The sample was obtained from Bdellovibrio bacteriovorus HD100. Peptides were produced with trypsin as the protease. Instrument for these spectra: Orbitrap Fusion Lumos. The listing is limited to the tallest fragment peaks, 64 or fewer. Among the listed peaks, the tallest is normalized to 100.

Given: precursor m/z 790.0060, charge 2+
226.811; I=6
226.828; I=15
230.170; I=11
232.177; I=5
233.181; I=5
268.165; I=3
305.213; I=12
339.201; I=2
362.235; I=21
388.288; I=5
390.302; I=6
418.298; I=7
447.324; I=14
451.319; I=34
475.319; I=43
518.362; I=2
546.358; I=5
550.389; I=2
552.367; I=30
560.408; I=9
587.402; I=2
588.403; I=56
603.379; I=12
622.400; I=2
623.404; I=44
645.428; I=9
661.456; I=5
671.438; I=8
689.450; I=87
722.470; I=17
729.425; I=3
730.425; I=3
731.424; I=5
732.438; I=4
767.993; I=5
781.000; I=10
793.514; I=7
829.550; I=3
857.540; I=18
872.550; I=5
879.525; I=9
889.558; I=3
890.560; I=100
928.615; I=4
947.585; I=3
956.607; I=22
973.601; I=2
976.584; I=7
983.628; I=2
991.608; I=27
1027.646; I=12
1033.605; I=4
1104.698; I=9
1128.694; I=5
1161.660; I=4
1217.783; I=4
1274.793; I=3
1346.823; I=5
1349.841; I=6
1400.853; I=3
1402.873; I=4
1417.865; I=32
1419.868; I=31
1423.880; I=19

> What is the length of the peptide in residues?
Peptide length = 10 residues.

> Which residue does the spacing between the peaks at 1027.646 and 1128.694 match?
The difference is 101.048, which corresponds to threonine (T), residue mass 101.048.

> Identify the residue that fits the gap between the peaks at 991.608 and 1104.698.
The spacing comes out at 113.090. That corresponds to leucine or isoleucine (L/I), residue mass 113.084.

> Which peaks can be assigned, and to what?
451.319 -> y1 +K(+304.21), 552.367 -> y2 +T, 623.404 -> y3 +A, 722.470 -> y4 +V, 793.514 -> y5 +A, 890.560 -> y6 +P, 991.608 -> y7 +T, 1104.698 -> y8 +L, 1217.783 -> y9 +L, 362.235 -> b1 +(+304.21)-G, 475.319 -> b2 +L, 588.403 -> b3 +L, 689.450 -> b4 +T, 857.540 -> b6 +PA, 956.607 -> b7 +V, 1027.646 -> b8 +A, 1128.694 -> b9 +T, 872.550 -> y6-18, 973.601 -> y7-18, 671.438 -> b4-18, 447.324 -> a2, 560.408 -> a3, 661.456 -> a4, 829.550 -> a6, 928.615 -> a7, 781.000 -> precursor-18^2, 268.165 -> internal PAV, 339.201 -> internal PAVA, 305.213 -> tag ion

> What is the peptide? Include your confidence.
(+304.21)-GLLTPAVATK(+304.21)
Conf.: secure, 99%

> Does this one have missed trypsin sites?
Count: 0.